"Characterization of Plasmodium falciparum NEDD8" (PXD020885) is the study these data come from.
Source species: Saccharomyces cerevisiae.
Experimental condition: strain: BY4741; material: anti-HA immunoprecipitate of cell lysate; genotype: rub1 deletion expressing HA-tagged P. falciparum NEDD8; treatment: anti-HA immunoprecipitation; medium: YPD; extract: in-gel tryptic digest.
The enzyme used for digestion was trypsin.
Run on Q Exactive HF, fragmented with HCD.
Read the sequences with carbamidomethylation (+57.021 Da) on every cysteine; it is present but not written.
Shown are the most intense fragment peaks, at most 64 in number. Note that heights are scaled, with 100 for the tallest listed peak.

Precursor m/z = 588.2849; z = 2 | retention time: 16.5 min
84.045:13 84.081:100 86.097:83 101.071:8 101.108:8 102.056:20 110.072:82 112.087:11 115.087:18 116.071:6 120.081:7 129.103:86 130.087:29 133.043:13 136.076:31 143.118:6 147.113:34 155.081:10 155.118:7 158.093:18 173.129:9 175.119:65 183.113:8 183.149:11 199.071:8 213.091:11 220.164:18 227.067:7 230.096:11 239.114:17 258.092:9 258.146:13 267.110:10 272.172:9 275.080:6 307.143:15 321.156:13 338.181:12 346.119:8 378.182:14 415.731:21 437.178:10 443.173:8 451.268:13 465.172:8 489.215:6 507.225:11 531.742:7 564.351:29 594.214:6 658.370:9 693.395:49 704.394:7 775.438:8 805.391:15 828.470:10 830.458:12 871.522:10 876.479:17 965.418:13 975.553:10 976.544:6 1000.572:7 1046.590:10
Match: EDTHELLYR
Conf.: 0.99
Alternatives: -
Mods: none
Molecular formula: C51H78N14O18
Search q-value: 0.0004
From protein: Multisite-specific tRNA:(cytosine-C(5))-methyltransferase (NCL1, P38205)
Residues: 633-641
Organism: Saccharomyces cerevisiae
Measured neutral mass: 1174.555 Da
Residues the ladder does not order: E1-T3
Assignments: immonium L/I 86.097 | immonium H 110.072 | y1 175.119 | y5 693.395 | immonium Y 136.076 | y4 564.351 | y6^2 415.731 | a1 102.056 | y1-NH3 158.093 | int(TH) 239.114 | y3 451.268 | immonium E-H2O 84.045 | y2-NH3 321.156 | y6 830.458 | y2 338.181 | immonium R-NH3 112.087 | int(HE) 267.110 | b4-H2O 465.172 | b2-H2O 227.067 | b5-H2O 594.214